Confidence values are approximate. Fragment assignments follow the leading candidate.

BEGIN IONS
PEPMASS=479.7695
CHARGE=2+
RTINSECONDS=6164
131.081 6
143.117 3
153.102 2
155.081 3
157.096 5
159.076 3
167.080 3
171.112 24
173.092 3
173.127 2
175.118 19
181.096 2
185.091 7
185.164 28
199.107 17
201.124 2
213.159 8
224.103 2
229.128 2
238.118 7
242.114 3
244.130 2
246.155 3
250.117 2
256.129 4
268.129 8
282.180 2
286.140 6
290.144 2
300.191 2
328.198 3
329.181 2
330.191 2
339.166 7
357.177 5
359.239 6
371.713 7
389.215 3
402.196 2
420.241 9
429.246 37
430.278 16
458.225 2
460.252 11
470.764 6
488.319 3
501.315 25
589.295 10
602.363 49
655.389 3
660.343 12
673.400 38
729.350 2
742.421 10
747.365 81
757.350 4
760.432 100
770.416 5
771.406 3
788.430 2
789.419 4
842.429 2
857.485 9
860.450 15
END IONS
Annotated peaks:
175.118,y1
246.155,y2
359.239,y3
430.278,y4
501.315,y5
602.363,y6
673.400,y7
760.432,y8
857.485,y9
429.246,y9²⁺
199.107,b2
286.140,b3
357.177,b4
458.225,b5
229.128,y2-NH3
655.389,y7-H2O
328.198,y7-H2O²⁺
742.421,y8-H2O
371.713,y8-H2O²⁺
420.241,y9-H2O²⁺
181.096,b2-H2O
268.129,b3-H2O
339.166,b4-H2O
171.112,a2
329.181,a4
470.764,p-H2O²⁺
131.081,internal SA-CO
155.081,internal AT-H2O
157.096,internal PS-CO
159.076,internal SA
167.080,internal PS-H2O
173.092,internal AT
185.091,internal PS
238.118,internal PSA-H2O
244.130,internal ATA
256.129,internal PSA
Candidates, best first:
1. TPSATAALAR (prob. 99%)
Molecular formula: C40H71N13O14
Monoisotopic mass: 957.5243 Da
Mass error: +0.1 ppm
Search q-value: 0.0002
Source protein: Succinate--CoA ligase [ADP-forming] subunit alpha (sucD, P9WGC7)
Location: 288-297
Observed mass: 957.524 Da
Stretches of unproven order: none
Probable second peptide in the scan: VLSAEAVDR, 2+, precursor 480.26. Ions: b2 213.159, y2 290.144, b3 300.191, y3 389.215, y4 460.252, y5 589.295, y7 747.365, y8 860.450

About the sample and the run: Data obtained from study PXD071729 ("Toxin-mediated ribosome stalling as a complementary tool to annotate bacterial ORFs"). Sample: Mycobacterium tuberculosis H37Rv. Digestion protease: trypsin. Source instrument: Orbitrap Eclipse.